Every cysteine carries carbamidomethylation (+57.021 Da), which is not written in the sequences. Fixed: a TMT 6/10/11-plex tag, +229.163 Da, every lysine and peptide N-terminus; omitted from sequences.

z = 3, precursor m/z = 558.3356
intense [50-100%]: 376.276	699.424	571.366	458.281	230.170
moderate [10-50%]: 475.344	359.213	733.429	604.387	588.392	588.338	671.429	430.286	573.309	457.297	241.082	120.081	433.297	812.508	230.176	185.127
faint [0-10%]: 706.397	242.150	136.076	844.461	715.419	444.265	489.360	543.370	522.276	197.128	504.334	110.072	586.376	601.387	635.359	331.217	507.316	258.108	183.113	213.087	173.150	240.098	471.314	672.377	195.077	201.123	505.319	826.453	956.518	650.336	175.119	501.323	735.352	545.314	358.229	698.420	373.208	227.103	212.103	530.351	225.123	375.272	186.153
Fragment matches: 230.170: tag ion; 240.098: int. QE-H2O; 242.150: int. LQ; 258.108: int. QE; 331.217: a1+; 359.213: b1+; 376.276: y1+; 430.286: a2+; 458.281: b2+; 475.344: y2+; 543.370: a3+; 571.366: b3+; 586.376: y3-H2O+; 604.387: y3+; 671.429: a4+; 699.424: b4+; 715.419: y4-H2O+; 733.429: y4+; 812.508: b5+; 844.461: y5-NH3+
Top candidate: EVLQLQEEVK
How sure: 99%
Formula: C69[13C]8H131N15[15N]2O23
Theoretical neutral mass: 1671.9813 Da
Backbone bonds with an ion: 9 of 9
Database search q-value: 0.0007
Protein: Small ribosomal subunit protein mS26 (MRPS26, Q9BYN8)
Measured neutral mass: 1671.985 Da

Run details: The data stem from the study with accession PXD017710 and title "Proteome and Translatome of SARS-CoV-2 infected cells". Material from Homo sapiens was analysed. Human cells were infected with SARS-CoV-2 and their proteome and translatome were profiled at 2, 6, 10 and 24 hours after infection. Samples were multiplexed with TMT labelling, with a bridge channel of control sample, and the pooled multiplex was fractionated by high-pH reversed-phase chromatography. The sample: run type: fraction series; material: cells; fraction: 3. Enzyme used for proteolysis: trypsin. Fragmentation by HCD; spectra measured on Q Exactive HF.